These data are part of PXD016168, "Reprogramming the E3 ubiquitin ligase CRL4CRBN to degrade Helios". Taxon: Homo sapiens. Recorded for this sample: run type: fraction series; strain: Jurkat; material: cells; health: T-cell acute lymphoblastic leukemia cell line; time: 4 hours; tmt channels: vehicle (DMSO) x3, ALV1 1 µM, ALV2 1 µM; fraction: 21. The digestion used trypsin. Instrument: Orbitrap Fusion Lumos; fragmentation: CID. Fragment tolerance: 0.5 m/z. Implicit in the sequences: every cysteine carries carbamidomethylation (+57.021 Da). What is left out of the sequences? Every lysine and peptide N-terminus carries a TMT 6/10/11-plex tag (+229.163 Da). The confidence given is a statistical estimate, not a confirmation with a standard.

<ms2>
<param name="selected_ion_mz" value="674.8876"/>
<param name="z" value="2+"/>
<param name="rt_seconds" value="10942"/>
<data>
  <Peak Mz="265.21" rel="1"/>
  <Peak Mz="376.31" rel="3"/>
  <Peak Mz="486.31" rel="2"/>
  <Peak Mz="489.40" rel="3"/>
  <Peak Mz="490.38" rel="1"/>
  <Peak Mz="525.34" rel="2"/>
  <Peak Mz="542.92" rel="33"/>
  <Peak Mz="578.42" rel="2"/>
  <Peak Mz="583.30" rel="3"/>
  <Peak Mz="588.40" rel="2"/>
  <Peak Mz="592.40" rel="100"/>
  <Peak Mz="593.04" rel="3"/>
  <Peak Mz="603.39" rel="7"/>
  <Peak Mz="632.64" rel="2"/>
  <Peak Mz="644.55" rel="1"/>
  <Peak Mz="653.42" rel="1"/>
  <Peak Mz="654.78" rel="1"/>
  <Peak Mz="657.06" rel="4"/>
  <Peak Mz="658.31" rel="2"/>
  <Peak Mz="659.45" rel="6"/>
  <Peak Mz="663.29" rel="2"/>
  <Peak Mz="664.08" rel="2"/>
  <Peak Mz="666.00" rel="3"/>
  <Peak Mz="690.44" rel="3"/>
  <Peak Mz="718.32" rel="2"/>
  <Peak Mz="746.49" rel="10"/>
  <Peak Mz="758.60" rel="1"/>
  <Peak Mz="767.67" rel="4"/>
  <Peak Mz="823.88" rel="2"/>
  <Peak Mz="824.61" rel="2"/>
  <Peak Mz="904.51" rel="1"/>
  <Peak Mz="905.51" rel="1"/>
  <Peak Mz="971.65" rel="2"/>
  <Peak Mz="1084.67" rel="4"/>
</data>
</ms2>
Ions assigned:
  265.21 y2
  603.39 y5
  690.44 y6
  588.40 b4
  659.45 b5
  746.49 b6
  1084.67 b9
  489.40 y4-NH3
  666.00 p-H2O^2
  490.38 y4-NH3 M+1
Candidate sequences:
1) TSGLASPQLVF	good, 90%
Mods: only the fixed ones | Precursor error: +0.4 ppm | Share of listed intensity explained: 19% | Bonds covered: 4 of 10 | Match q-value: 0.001 | Protein match: Elongation factor-like GTPase 1 (EFL1, Q7Z2Z2) | Protein positions: 1044-1054 | Neutral mass: 1347.761 Da | Peptide ends: one end was not made by the enzyme | Residues the ladder does not order: T1-L4, P7-L9, V10-F11